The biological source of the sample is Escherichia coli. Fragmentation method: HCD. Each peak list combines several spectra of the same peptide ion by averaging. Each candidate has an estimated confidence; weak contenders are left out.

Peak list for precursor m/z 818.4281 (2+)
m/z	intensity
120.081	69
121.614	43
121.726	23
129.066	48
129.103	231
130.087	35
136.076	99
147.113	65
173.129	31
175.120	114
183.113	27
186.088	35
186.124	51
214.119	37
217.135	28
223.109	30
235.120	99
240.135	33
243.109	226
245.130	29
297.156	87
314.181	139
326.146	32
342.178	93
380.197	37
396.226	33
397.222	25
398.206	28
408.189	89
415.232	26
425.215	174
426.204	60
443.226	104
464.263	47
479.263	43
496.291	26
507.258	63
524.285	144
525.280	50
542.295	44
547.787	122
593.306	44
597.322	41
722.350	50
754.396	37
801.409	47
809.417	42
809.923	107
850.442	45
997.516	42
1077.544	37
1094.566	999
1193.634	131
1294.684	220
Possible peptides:
* GANVTVPFKEEAFAR | confident
Elemental formula: C74H114N20O22
Intensity explained: 73%
Backbone bonds with an ion: 11 of 14
Source protein: Shikimate dehydrogenase (NADP(+)) (aroE, P15770)
Species: Escherichia coli
Order not fixed by the main ion series: G1-A2, A12-A14
Fragment assignments: y9+ 1094.57, b3+ 243.11, y11+ 1294.68, b5-H2O+ 425.22, b6-H2O+ 524.29, a4+ 314.18, y10+ 1193.63, y9++ 547.79, y1+ 175.12, p-NH3++ 809.92, b5+ 443.23, b4+ 342.18, immonium F 120.08, b5-NH3+ 426.20, internal-NV-CO 186.12, b6-H2O+ M+1 525.28, y6+ 722.35, b2+ 129.07, y4+ 464.26, y7+ 850.44, y5+ 593.31, b6+ 542.30, y8+ 997.52, y10++ 597.32, y9-NH3+ 1077.54, internal-NV 214.12, y13++ 754.40, internal-AN 186.09, internal-PF 245.13, internal-PF-CO 217.14, a5+ 415.23